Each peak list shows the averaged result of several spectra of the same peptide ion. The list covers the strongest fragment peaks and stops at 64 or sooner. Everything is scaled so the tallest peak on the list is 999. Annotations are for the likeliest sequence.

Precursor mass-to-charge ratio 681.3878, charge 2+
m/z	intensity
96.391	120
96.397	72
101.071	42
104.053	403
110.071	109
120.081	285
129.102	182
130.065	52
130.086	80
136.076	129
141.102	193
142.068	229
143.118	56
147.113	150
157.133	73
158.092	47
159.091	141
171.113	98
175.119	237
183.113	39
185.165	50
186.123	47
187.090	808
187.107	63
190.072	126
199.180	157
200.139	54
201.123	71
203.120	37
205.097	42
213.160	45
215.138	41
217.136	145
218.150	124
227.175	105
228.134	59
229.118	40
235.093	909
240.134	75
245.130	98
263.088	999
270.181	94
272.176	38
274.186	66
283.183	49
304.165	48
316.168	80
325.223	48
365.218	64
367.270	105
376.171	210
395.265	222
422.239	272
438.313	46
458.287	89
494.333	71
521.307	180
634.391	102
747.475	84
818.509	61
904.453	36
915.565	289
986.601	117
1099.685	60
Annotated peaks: 147.113 [y1]; 218.150 [y2]; 365.218 [y3]; 422.239 [y4]; 521.307 [y5]; 634.391 [y6]; 747.475 [y7]; 818.509 [y8]; 915.565 [y9]; 458.287 [y9++]; 986.601 [y10]; 1099.685 [y11]; 263.088 [b2]; 376.171 [b3]; 129.102 [y1-H2O]; 130.086 [y1-NH3]; 200.139 [y2-H2O]; 201.123 [y2-NH3]; 235.093 [a2]; 185.165 [internal LV-CO]; 199.180 [internal LL-CO]; 205.097 [internal GF]; 213.160 [internal LV]; 217.136 [internal MI-CO]; 227.175 [internal LL]; 240.134 [internal APA]; 245.130 [internal MI]; 270.181 [internal LVG]; 304.165 [internal VGF]; 316.168 [internal MIA]; 395.265 [internal PALL]; 494.333 [internal PALLV]; 104.053 [immonium M]; 120.081 [immonium F]
ID: MMIAPALLVGFAK [very high, 99%]
Calculated mass: 1360.7611 Da | Intensity explained: 65% | Protein: Putative basic amino acid antiporter YfcC (yfcC, P39263)

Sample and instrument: The sample material stems from Escherichia coli. Fragmentation | HCD.